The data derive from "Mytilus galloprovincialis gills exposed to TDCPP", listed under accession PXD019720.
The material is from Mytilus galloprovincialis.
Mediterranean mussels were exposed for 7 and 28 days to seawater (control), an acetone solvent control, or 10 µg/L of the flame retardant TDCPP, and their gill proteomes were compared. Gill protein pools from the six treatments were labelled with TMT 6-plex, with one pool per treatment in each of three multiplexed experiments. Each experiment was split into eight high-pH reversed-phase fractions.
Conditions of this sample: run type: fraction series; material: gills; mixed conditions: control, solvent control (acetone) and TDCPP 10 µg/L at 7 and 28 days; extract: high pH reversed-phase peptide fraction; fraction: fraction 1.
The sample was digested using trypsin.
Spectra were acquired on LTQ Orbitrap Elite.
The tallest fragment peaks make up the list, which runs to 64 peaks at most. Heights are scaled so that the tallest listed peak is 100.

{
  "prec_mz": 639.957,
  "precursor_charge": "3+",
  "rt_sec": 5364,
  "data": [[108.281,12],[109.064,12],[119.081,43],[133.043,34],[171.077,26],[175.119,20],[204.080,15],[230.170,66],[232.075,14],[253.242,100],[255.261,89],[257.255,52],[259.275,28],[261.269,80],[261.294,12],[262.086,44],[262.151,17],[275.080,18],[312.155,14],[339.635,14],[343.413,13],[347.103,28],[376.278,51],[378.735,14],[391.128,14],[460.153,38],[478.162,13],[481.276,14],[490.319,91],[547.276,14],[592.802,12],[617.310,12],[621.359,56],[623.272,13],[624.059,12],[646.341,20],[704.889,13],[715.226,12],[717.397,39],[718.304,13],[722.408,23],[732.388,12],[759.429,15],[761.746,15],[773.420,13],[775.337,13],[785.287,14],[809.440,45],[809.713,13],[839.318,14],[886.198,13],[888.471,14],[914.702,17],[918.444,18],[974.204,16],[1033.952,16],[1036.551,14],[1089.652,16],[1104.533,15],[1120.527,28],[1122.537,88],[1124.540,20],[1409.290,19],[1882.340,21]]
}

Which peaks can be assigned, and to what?
376.278 -> y1+ +K(+229.16), 490.319 -> y2+ +N, 621.359 -> y3+ +M, 722.408 -> y4+ +T, 809.440 -> y5+ +S, 262.086 -> b2+ +TC(+57.02), 391.128 -> b3+ +E, 478.162 -> b4+ +S, 460.153 -> b4-H2O+, 347.103 -> internal-C(+57.02)AD, 133.043 -> imm. C(cam), 230.170 -> whole tag

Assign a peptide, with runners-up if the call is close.
- TC(+57.02)ESIC(+57.02)ADATSTMNK(+229.16) (prob. 0.99)

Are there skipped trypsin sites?
No site was missed.

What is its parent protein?
Uncharacterized protein (AM593_03136, A0A3L5TVG6), residues 64 to 78; it is shared, with other genes numbering 1.

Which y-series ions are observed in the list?
y1, y2, y3, y4 and y5.